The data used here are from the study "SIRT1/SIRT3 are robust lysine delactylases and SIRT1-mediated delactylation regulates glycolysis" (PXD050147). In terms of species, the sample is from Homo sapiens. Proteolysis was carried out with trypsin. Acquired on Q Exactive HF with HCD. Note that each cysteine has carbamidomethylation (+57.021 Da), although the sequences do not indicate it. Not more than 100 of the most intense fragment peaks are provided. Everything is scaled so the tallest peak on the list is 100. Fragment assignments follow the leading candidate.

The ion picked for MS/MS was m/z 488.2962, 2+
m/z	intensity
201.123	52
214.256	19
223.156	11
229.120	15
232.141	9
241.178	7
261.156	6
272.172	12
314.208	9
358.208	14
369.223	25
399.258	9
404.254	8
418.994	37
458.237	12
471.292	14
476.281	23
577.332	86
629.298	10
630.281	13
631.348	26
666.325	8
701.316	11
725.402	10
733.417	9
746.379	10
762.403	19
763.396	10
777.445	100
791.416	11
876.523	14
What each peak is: y4+ (476.281); y5+ +T (577.332); y6+ +K(+72.02) (777.445); y7+ +V (876.523); b3+ +VVK(+72.02) (399.258)
Call: VVK(+72.02)TVTTR (prob. 90%)
Modified residues: lactylation on K3
Theoretical neutral mass: 974.5760 Da
Precursor mass error: +1.8 ppm
Explained intensity: 37%
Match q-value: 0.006
From protein: Catenin delta-1 (CTNND1, O60716)
Position in protein: 144-151
Organism: Homo sapiens
Order not shown by the fragments: V5-R8